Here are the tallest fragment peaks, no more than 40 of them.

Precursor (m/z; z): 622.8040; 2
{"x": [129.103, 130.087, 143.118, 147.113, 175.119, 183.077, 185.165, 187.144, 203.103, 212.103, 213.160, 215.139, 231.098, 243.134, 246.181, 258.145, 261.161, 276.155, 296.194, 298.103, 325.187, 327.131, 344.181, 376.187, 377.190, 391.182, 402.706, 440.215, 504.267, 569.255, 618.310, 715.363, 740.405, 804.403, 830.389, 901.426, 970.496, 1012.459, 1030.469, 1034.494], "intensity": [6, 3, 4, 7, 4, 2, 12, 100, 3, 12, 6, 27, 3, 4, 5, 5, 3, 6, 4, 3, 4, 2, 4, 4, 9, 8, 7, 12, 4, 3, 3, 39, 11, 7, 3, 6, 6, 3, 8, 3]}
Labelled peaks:
147.113	y1 +K
276.155	y2 +E
391.182	y3 +D
504.267	y4 +I
618.310	y5 +N
715.363	y6 +P
830.389	y7 +D
901.426	y8 +A
1030.469	y9 +E
215.139	b2 +TL
344.181	b3 +E
129.103	y1-H2O
130.087	y1-NH3
258.145	y2-H2O
1012.459	y9-H2O
187.144	a2
212.103	int. PN
243.134	int. LE
325.187	int. PNI
327.131	int. DPN
440.215	int. DPNI
569.255	int. PNIDE
What it could be:
#1 TLEADPNIDEK	almost certain
PTMs: none
Monoisotopic mass: 1243.5932 Da
Share of listed intensity explained: 74%
Cleavages seen: 9 of 10
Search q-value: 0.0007

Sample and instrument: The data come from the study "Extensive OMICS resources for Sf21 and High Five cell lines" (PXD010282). The study covers Spodoptera frugiperda and Trichoplusia ni. Sample conditions: strain: Sf21; material: cells; extract: tryptic peptides, high pH reversed-phase prefractionated; method: MaxQuant Andromeda peak list, HCD FTMS. The digestion used trypsin. Where isotope peaks gave a fragment's charge, it was converted to its singly charged m/z.